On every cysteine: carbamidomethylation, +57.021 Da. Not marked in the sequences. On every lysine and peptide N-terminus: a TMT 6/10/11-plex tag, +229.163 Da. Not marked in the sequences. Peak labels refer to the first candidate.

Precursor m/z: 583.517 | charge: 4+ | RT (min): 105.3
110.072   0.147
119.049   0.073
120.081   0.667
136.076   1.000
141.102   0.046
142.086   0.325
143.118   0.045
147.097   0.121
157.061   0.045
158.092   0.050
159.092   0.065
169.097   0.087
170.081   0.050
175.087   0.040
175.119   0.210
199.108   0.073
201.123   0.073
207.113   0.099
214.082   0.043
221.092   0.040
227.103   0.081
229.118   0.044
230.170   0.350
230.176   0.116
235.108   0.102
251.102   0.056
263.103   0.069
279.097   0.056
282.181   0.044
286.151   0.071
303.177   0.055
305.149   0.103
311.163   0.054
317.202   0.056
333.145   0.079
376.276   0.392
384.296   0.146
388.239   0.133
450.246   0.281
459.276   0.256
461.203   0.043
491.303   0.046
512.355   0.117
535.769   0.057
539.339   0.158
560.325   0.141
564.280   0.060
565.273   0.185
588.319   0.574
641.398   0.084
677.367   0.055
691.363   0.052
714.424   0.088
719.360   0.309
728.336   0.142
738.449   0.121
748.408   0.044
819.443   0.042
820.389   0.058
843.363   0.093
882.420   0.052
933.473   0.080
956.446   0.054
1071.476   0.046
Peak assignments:
mz,ion
136.076,imm. Y
120.081,imm. F
588.319,b4
230.170,intact tag
719.360,b5
450.246,y3
459.276,b3
175.119,y1
565.273,y4
728.336,y5
560.325,a4
388.239,b2
235.108,int. SF
207.113,int. SF-CO
843.363,y6
201.123,int. DL-CO
286.151,y2-NH3
263.103,int. FD
251.102,int. DY-CO
317.202,b1
279.097,int. DY
303.177,y2
956.446,y7
691.363,a5
882.420,b6
158.092,y1-NH3
1071.476,y8
229.118,int. DL
221.092,int. YG
Suggested sequence: SAAEMYGSSFDLDYDFQR (confident, 99%)
Modified residues: only the fixed ones
Chemical formula: C100[13C]4H148N23[15N]O35S
Bond coverage: 14 of 17
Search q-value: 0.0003
From protein: Isoform C1 of Heterogeneous nuclear ribonucleoproteins C1/C2 (HNRNPC, P07910-2)
Taxon: Homo sapiens
Observed mass: 2330.039 Da
Stretches of unproven order: G7-F10

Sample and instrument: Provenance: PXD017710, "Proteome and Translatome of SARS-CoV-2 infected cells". Organism: Homo sapiens. Recorded for this sample: run type: fraction series; material: cells; fraction: 3. Peptides were generated by digestion with trypsin. Spectra were acquired by HCD fragmentation; the instrument was Q Exactive HF.